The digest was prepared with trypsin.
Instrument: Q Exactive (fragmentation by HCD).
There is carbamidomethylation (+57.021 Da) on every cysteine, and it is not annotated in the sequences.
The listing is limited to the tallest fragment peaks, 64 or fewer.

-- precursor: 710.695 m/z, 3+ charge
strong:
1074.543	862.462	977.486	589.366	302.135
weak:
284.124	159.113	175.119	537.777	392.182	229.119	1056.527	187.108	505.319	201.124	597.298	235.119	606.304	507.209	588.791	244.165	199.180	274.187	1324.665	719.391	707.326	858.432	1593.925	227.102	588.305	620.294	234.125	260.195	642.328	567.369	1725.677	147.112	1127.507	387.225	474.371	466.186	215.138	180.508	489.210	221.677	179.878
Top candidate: VSDLYDLIHPN(deam)ASDTLTVR, 99%
Explained intensity: 73%
Bonds covered: 11 of 18
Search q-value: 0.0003
Neutral mass: 2129.063 Da
Fragment annotation:
159.113 → a2
175.119 → y1
187.108 → b2
201.124 → int TV
215.138 → int TL
229.119 → int DL
235.119 → int HP
274.187 → y2
284.124 → b3-H2O
302.135 → b3
392.182 → int DLY
507.209 → int DLYD
537.777 → y10++
589.366 → y5
597.298 → y11-H2O++
606.304 → y11++
719.391 → y13++
858.432 → y15++
862.462 → y8
977.486 → y9
1056.527 → b9
1074.543 → y10